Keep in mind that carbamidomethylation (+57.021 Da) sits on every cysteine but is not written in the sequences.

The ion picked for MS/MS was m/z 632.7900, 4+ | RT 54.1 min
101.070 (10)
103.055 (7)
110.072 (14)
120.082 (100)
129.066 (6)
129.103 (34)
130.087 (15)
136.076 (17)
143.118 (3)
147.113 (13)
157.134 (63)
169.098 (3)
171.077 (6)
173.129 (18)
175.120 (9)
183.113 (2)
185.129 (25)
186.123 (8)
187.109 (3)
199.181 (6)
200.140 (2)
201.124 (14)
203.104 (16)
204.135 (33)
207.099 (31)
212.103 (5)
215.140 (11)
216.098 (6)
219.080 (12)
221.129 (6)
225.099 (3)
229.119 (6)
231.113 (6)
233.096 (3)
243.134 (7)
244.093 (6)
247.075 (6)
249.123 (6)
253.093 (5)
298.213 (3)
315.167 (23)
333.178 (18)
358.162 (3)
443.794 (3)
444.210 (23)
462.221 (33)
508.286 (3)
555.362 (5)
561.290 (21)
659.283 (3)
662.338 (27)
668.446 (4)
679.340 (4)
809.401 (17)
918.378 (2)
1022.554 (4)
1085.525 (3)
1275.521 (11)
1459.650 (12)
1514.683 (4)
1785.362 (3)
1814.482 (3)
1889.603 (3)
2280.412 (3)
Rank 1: ALLEDHYKDMQDMEFTVEEGK
How sure: 99%
Other possibilities: nothing close
Chemical formula: C109H166N26O39S2
Theoretical neutral mass: 2527.1247 Da
Precursor error: +2.5 ppm
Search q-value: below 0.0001
Protein: Pyruvate, phosphate dikinase (HMPREF9195_01459, A0AA87NQM2)
Position in protein: 325-345
Measured neutral mass: 2527.131 Da
Matched peaks: 147.11 = y1+ | 204.14 = y2+ | 333.18 = y3+ | 462.22 = y4+ | 561.29 = y5+ | 662.34 = y6+ | 809.40 = y7+ | 185.13 = b2+ | 298.21 = b3+ | 679.34 = b6+ | 1085.53 = b9+ | 1459.65 = b12+ | 129.10 = y1-H2O+ | 130.09 = y1-NH3+ | 186.12 = y2-H2O+ | 187.11 = y2-NH3+ | 315.17 = y3-H2O+ | 444.21 = y4-H2O+ | 157.13 = a2+ | 173.13 = int(TV-CO) | 183.11 = int(TV-H2O) | 201.12 = int(TV) | 215.14 = int(LE-CO) | 216.10 = int(QD-CO) | 219.08 = int(DM-CO) | 221.13 = int(FT-CO) | 225.10 = int(DH-CO) | 229.12 = int(VE) | 231.11 = int(FT-H2O) | 243.13 = int(LE) | 244.09 = int(QD) | 247.08 = int(DM) | 249.12 = int(FT) | 253.09 = int(DH) | 358.16 = int(LED) | 101.07 = Q immonium | 110.07 = H immonium | 120.08 = F immonium | 136.08 = Y immonium

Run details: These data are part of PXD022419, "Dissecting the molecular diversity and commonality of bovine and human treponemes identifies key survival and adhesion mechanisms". Conditions of this sample: material: cell pellet. Enzyme used for proteolysis: trypsin. The mass spectrometer was Q Exactive.